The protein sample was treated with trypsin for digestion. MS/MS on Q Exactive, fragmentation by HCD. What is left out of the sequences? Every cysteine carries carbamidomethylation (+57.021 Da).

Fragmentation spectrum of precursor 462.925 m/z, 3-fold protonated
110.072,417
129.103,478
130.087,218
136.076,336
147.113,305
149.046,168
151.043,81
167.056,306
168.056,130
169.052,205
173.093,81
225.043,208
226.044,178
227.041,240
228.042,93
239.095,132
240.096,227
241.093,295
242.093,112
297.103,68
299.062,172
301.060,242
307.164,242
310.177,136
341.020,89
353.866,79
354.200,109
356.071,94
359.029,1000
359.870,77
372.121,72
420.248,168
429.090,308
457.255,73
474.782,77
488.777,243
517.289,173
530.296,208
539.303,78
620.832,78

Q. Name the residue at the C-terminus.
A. That is lysine (K).

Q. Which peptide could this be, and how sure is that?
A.
1. RRANDLLHTYK (99%)

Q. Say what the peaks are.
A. 110.072 [immonium H]; 129.103 [y1-H2O]; 130.087 [y1-NH3]; 136.076 [immonium Y]; 147.113 [y1]; 307.164 [b5(2+)]; 310.177 [y2]; 420.248 [b7(2+)]; 457.255 [parent-NH3(3+)]; 488.777 [b8(2+)]; 530.296 [b9-H2O(2+)]; 539.303 [b9(2+)]; 620.832 [b10(2+)]

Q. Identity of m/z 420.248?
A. The peak at m/z 420.248 is b7(2+): the first 7 residues (RRANDLL), charge 2+.

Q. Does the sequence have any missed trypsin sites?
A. Yes: after R1 and R2 (2 in all).